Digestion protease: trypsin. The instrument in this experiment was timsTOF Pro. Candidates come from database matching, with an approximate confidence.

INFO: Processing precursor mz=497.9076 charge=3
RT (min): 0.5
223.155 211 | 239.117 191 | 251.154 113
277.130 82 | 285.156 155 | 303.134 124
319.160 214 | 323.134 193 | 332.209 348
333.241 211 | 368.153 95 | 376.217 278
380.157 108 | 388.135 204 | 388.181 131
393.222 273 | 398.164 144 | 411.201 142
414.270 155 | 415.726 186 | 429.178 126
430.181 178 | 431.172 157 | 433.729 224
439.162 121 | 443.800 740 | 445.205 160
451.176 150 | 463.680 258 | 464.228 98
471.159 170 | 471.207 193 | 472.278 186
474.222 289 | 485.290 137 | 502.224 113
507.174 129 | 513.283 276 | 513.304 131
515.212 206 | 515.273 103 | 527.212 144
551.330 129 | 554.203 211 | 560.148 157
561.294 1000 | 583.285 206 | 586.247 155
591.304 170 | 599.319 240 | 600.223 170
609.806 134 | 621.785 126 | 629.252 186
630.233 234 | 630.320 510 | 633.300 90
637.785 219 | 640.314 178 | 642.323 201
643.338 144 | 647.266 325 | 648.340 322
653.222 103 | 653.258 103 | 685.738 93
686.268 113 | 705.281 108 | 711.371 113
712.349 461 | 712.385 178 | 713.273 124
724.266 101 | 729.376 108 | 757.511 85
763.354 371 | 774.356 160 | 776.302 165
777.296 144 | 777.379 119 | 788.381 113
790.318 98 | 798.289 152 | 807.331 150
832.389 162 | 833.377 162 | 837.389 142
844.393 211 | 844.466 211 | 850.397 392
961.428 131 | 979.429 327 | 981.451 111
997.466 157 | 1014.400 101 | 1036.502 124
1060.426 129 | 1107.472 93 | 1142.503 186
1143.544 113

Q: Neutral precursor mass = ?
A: The m/z less the proton mass (1.00728), all multiplied by 3, is 1490.701 Da.

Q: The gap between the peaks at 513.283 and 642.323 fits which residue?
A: Between the peaks lies a gap of 129.040, matching glutamate (E), for which the residue mass is 129.043.

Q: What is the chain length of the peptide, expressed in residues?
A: 13 residues long.

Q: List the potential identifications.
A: HLVYESDSNKDGK - high, 99%

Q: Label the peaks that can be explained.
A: 223.155 is a2+, 251.154 is b2+, 319.160 is y3+, 332.209 is b3-H2O+, 445.205 is int(DSNK), 485.290 is a4+, 513.283 is b4+, 561.294 is y5+, 630.320 is y6-H2O+, 642.323 is b5+, 648.340 is y6+, 763.354 is y7+, 832.389 is y8-H2O+, 833.377 is y8-NH3+, 844.393 is b7+, 850.397 is y8+, 961.428 is y9-H2O+, 979.429 is y9+, 1142.503 is y10+

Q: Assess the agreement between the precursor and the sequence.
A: The theoretical value, m/z 497.9073, yields a relative error of +0.6 ppm.

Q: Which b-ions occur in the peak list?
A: b2, b4, b5 and b7.

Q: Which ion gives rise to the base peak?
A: That's y5+ at m/z 561.294, in other words the last 5 residues (NKDGK), charge 1+.

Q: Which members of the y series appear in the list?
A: y3, y5, y6, y7, y8, y9 and y10.